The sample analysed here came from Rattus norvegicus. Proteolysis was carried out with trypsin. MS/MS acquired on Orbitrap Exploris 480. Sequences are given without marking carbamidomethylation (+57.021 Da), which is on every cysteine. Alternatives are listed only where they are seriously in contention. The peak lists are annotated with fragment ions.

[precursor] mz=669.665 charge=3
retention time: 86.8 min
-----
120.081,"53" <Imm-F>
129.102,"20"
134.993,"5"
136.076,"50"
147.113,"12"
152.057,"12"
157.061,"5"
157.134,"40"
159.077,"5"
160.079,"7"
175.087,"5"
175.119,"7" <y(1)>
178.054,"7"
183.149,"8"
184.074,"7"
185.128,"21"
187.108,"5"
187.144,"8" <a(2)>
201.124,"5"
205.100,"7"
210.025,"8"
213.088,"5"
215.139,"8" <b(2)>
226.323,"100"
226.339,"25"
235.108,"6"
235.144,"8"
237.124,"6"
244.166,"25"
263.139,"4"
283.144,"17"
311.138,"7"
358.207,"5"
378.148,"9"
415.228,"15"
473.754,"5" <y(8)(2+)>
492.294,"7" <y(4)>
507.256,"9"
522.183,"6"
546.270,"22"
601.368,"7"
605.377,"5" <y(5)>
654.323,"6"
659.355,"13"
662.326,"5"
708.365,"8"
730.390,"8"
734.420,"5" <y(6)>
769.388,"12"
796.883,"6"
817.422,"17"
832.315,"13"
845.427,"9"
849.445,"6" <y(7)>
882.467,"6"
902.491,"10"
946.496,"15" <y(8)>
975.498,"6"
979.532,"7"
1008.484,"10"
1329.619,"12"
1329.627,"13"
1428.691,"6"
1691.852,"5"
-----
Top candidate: TIVCQESELPDELLFGR as its M+1 isotope
Match probability: 0.85
PTMs: only the fixed ones | Backbone bonds with an ion: 7 of 16 | Measured neutral mass: 2005.973 Da (M+1 peak)
Likely interfering peptide: YFDSFGDLSSASAIMGNPK (3+, m/z 669.64): y(1) 147.113, y(2) 244.166, b(2) 311.138, y(3) 358.207, y(4) 415.228, y(5) 546.270, y(6) 659.355, y(7) 730.390, y(8) 817.422, b(7) 832.315, y(10) 975.498